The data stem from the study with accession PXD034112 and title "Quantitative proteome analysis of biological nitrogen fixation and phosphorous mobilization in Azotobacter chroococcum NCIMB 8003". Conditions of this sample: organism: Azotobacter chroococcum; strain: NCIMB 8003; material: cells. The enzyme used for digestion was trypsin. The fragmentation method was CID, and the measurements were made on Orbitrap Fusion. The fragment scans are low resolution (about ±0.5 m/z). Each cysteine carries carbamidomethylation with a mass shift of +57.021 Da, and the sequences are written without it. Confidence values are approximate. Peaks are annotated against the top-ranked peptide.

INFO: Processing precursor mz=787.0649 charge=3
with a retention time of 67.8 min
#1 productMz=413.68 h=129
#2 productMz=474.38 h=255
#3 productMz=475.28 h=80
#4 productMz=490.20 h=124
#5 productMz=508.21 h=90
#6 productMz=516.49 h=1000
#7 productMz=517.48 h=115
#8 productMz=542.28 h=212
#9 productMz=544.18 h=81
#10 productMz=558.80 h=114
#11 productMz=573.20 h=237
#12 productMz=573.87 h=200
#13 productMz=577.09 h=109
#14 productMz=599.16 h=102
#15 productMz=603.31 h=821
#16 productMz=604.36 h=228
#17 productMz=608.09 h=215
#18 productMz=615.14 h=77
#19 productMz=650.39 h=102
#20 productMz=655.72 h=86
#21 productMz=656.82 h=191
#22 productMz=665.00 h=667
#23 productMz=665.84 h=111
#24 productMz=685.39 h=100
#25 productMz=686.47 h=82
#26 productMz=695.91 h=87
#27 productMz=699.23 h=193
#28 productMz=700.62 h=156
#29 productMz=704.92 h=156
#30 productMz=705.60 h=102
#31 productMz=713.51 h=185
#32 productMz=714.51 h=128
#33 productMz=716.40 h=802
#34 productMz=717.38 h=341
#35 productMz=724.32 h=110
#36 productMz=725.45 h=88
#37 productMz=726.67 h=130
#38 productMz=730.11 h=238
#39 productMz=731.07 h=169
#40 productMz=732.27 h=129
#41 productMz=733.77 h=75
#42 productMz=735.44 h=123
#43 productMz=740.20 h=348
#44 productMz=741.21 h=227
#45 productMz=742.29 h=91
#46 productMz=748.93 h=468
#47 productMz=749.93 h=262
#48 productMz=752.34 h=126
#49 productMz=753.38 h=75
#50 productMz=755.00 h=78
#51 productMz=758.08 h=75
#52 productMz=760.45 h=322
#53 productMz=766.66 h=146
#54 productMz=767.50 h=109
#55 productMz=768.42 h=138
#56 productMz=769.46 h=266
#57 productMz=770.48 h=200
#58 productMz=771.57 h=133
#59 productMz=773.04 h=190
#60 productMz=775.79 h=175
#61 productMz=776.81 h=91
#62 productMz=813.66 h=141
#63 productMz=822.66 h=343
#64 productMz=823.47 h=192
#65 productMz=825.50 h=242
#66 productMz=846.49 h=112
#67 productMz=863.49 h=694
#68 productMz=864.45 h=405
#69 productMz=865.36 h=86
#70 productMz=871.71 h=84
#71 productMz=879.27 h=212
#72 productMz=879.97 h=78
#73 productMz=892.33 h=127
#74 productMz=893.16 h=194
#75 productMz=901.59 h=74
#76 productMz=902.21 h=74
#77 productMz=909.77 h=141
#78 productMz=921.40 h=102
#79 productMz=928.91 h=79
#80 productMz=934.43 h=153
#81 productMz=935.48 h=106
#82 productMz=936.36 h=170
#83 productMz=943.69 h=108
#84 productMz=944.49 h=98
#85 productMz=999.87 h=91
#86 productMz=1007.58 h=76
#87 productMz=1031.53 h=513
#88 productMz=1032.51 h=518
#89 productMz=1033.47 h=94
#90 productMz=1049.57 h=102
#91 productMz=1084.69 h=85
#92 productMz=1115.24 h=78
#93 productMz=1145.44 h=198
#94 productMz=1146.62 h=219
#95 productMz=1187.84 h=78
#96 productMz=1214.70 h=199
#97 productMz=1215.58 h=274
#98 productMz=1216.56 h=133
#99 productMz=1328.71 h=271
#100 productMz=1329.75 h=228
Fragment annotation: y4 474.38; y5 +E 603.31; y6 +I 716.40; y7 +F 863.49; y8 +A 934.43; y9 +P 1031.53; y9 2+ 516.49; y13 2+ 730.11; b4 490.20; b8 901.59; b11 +DVV 1214.70; b11 2+ 608.09; b12 +N 1328.71; b12 2+ 665.00; b13 2+ +P 713.51; b14 2+ +A 748.93; b15 2+ +F 822.66; b16 2+ +I 879.27; b17 2+ +E 943.69; b18 2+ +Q 1007.58; y7-NH3 846.49; y4 M+1 475.28; y5 M+1 604.36; y6 M+1 717.38; y7 M+1 864.45; y8 M+1 935.48; b12 M+1 1329.75
Candidate: MGWDSPVKDVVNPAFIEQNGR
Match probability: 99%
Lower-ranked matches: -
Chemical formula: C104H159N29O32S; Calculated monoisotopic mass: 2358.1427 Da; Mass error: +12.8 ppm; Intensity explained: 46%; Bond coverage: 10 of 20; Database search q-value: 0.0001; Observed mass: 2358.173 Da; Order taken from the database: M1-D4, S5-K8, D9-V11, N19-R21